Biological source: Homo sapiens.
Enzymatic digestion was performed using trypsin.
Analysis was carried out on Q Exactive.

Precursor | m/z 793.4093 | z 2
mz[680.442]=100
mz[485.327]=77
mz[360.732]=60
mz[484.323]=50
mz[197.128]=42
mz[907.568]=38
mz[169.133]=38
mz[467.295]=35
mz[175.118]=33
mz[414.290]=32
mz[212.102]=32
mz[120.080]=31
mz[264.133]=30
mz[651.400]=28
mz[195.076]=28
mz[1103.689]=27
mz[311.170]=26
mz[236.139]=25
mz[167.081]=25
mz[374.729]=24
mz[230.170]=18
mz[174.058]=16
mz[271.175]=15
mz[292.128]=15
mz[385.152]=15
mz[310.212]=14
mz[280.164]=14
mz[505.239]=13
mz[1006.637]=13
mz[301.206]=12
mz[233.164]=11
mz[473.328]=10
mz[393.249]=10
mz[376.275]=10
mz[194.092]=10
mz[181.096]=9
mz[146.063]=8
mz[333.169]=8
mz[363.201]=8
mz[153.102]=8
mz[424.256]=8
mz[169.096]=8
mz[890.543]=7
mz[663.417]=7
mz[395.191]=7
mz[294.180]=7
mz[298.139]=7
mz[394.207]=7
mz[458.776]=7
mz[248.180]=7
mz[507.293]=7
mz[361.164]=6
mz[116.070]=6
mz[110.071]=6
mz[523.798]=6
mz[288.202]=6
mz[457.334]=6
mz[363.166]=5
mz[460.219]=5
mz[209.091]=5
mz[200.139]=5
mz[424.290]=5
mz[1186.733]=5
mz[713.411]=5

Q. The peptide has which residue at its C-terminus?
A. Arginine, i.e. R.

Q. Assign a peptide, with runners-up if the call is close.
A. (+42.01)-MQT(+79.97)PVNIPVPVLR (prob. 99%)

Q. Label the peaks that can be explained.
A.
| m/z | ion |
|---|---|
| 146.063 | a1 |
| 174.058 | b1 |
| 175.118 | y1 |
| 271.175 | y2-NH3 |
| 288.202 | y2 |
| 294.180 | internal PVP |
| 310.212 | internal IPV |
| 311.170 | internal PVN |
| 385.152 | b3-H3PO4 |
| 393.249 | internal PVPV |
| 424.256 | internal PVNI |
| 467.295 | y4-NH3 |
| 484.323 | y4 |
| 663.417 | y6-NH3 |
| 680.442 | y6 |
| 890.543 | y8-NH3 |
| 907.568 | y8 |
| 1006.637 | y9 |
| 1103.689 | y10 |
| 1186.733 | y11-H3PO4 |

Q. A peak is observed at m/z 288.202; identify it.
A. m/z 288.202 represents y2, namely the last 2 residues (LR), charge 1+.

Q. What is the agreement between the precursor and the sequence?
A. Error in ppm: -3.7 (calculated m/z 793.4122).

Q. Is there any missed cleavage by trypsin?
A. No missed cleavages.

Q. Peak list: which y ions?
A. y1, y2, y4, y6, y8, y9 and y10.